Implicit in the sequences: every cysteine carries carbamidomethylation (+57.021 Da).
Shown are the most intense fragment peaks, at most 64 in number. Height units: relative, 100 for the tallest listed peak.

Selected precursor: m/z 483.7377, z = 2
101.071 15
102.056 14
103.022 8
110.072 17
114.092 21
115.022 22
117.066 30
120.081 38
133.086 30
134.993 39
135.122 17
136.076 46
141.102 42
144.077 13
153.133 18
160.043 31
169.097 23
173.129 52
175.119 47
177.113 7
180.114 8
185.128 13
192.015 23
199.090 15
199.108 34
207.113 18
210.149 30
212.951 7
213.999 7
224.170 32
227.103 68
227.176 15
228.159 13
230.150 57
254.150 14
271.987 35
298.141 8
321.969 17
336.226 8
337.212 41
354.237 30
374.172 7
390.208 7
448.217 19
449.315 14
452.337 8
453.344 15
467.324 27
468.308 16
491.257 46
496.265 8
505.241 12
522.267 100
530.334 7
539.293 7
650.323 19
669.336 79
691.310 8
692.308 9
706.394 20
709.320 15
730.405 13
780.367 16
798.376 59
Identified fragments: 175.12 -> y1 | 522.27 -> y4 | 669.34 -> y5 | 798.38 -> y6 | 448.22 -> y7++ | 169.10 -> b2 | 298.14 -> b3 | 505.24 -> y4-NH3 | 780.37 -> y6-H2O | 141.10 -> a2 | 374.17 -> int PEF | 102.06 -> imm. E | 120.08 -> imm. F | 136.08 -> imm. Y
Sequence: APEFPSYR (0.99)
Calculated mass: 965.4607 Da
Mass error: +0.2 ppm
Share of listed intensity explained: 33%
Cleavages seen: 5 of 7
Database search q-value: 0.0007
From protein: Ubiquitin carboxyl-terminal hydrolase 48 (Usp48, Q3V0C5)
Protein's organism: Mus musculus
Measured neutral mass: 965.461 Da
Stretches of unproven order: P5-Y7

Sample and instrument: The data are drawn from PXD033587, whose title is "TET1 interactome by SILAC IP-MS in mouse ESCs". In terms of species, the sample is from Mus musculus. The sample: material: embryonic stem cells; silac mix: Tet1 FLAG IP (light) vs empty vector IP (heavy). Enzymatic digestion was performed using trypsin. Instrument: LTQ Orbitrap Velos (fragmentation by HCD).